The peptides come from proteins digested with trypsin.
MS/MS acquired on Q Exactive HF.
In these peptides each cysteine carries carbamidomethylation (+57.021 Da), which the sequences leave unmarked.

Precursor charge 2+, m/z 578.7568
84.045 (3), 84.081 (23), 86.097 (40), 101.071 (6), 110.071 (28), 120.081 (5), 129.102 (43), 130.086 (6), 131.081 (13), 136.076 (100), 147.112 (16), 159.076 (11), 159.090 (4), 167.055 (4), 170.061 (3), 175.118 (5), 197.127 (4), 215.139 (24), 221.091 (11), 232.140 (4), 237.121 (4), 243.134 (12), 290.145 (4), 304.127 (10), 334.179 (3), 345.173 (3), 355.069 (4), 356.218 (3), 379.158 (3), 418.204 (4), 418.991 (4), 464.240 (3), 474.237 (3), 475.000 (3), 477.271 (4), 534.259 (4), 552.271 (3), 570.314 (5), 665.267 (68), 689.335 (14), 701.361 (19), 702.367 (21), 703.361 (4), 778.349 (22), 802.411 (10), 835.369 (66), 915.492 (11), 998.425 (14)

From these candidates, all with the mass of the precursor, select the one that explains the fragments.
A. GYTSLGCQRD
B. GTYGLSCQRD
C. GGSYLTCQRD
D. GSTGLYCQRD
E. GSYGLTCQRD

B; GTYGLSCQRD.

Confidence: firm, 99%
Identified fragments:
84.045  imm Q-NH3
86.097  imm L/I
101.071  imm Q
131.081  a2+
136.076  imm Y
159.076  b2+
221.091  YG internal
290.145  y2+
304.127  b3-H2O+
379.158  b4+
418.204  y3+
474.237  b5-H2O+
665.267  y5+
778.349  y6+
835.369  y7+
998.425  y8+